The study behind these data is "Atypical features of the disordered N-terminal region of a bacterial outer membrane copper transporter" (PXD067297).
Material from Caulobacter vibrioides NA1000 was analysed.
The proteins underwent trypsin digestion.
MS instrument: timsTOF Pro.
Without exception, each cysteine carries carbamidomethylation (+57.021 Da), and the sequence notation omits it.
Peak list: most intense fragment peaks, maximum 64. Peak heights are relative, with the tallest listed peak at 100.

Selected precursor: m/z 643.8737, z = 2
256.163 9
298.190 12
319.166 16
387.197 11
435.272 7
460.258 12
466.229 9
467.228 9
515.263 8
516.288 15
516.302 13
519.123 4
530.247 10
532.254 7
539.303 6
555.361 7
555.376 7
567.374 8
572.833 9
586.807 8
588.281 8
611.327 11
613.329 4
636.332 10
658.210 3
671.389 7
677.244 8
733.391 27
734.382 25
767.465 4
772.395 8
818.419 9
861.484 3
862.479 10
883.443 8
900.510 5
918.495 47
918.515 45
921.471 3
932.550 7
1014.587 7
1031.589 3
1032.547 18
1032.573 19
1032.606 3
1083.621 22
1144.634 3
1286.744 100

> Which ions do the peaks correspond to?
* 256.163 = b3
* 319.166 = y3
* 466.229 = y4
* 516.302 = y10^2
* 572.833 = y11^2
* 636.332 = y6
* 733.391 = y7
* 861.484 = y8
* 900.510 = y9-H2O
* 918.495 = y9
* 1031.589 = y10
* 1083.621 = b11
* 1286.744 = parent

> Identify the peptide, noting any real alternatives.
{"AAIIGKPGLFDGK": "confident"}